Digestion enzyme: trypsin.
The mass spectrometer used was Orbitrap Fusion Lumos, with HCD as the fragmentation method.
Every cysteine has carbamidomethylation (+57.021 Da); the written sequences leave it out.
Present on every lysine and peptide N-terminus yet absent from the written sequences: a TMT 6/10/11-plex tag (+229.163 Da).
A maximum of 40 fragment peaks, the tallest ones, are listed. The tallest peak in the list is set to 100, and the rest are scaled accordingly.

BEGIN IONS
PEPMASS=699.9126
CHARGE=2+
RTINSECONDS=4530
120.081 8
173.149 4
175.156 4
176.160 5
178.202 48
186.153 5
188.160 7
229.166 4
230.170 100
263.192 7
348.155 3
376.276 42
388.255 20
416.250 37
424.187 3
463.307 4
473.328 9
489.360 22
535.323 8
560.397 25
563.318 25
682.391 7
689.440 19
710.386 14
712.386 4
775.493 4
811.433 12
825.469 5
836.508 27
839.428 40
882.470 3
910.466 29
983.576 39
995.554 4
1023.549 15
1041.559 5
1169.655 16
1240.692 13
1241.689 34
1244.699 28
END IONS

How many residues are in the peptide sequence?
Number of residues: 7.

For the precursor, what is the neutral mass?
Neutral mass: 1397.811 Da; formula: (m/z − 1.00728) × 2.

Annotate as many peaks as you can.
mz,ion
376.276,y1 +K
489.360,y2 +L
560.397,y3 +A
689.440,y4 +E
836.508,y5 +F
983.576,y6 +F
416.250,b1 +W
563.318,b2 +F
710.386,b3 +F
839.428,b4 +E
910.466,b5 +A
1023.549,b6 +L
388.255,a1
535.323,a2
682.391,a3
811.433,a4
882.470,a5
995.554,a6
348.155,internal FEA
424.187,internal FFE
120.081,imm. F
230.170,whole tag

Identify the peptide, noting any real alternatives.
WFFEALK
Certainty: near certain, 99%